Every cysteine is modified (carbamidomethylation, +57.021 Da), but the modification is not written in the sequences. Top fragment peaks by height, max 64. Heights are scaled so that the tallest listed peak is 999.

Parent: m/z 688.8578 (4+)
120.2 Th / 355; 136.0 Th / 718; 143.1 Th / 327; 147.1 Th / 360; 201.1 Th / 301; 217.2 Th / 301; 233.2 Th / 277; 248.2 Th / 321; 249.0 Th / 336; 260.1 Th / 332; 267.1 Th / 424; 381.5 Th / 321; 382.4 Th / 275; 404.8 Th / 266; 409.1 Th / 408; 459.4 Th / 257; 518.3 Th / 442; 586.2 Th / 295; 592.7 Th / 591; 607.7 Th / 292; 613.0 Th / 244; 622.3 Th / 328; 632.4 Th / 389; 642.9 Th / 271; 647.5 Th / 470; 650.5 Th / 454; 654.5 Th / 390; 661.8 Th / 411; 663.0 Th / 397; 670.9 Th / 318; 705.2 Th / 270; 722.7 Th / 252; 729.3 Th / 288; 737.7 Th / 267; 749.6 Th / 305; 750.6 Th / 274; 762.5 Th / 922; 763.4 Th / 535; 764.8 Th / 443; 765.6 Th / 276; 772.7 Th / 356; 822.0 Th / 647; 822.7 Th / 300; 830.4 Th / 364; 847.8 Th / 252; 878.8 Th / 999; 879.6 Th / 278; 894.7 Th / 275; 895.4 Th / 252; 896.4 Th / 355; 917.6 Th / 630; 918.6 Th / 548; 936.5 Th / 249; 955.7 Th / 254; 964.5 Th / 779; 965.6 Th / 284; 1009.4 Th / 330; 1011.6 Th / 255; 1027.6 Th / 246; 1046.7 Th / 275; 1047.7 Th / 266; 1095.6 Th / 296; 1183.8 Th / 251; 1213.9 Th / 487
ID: no reliable match
Neutral mass: 2751.402 Da

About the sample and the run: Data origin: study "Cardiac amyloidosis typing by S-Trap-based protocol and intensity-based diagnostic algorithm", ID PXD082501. Biological source: Homo sapiens. Recorded for this sample: material: endomyocardial biopsy, amyloid-rich microdissected area; clinical group: cardiac amyloidosis; extract: S-Trap tryptic digest. Digestion enzyme: trypsin. Note that the data were acquired on Orbitrap Fusion with HCD fragmentation. Fragment m/z values are accurate only to about 0.5.